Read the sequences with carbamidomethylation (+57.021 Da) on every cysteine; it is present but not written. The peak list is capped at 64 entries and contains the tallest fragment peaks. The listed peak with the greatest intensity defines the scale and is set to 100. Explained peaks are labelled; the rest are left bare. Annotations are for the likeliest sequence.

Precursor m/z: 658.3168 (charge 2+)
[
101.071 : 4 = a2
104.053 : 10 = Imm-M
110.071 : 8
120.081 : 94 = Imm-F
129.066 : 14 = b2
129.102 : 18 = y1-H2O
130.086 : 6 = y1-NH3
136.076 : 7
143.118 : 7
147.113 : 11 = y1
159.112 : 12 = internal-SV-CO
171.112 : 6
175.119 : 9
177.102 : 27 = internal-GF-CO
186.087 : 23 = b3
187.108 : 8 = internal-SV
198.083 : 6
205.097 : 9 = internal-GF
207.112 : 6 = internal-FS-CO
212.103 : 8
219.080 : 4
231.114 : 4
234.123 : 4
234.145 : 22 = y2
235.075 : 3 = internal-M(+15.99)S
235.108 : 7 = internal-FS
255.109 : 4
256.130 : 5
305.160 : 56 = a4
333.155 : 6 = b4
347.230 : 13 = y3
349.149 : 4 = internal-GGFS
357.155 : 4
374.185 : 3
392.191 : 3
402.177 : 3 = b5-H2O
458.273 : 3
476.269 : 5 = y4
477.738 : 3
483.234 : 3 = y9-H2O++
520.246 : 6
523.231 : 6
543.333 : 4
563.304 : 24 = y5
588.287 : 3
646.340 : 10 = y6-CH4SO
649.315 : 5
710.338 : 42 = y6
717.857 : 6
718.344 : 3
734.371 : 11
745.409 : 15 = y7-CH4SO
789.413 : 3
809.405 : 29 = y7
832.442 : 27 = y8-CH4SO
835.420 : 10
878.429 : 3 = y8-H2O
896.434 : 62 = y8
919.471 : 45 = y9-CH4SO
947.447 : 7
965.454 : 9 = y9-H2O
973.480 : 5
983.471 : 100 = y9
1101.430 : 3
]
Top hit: AGGFSSVM(+15.99)SELSK, confident, 99%
Modifications: oxidation on M8
Chemical formula: C55H90N14O21S
Calculated monoisotopic mass: 1314.6126 Da
Intensity explained: 82%
Bonds covered: 11 of 12
Protein: Adenylyl cyclase-associated protein (SMACR_01847, A0A8S9A8E0)
Protein's organism: Sordaria macrospora
Order not shown by the fragments: A1-G2

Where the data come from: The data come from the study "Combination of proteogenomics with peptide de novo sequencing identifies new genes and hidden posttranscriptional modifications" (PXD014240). Sample species: Sordaria macrospora. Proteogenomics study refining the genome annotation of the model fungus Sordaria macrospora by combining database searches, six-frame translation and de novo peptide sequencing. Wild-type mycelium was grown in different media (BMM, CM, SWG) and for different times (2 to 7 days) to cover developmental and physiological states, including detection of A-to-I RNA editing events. Conditions of this sample: strain: R19027 (wild type); genotype: wild type; genome: PRJNA391581; material: mycelium; time: 7 days; medium: BMM liquid medium; method: trypsin digestion, pH 8. The digestion used trypsin.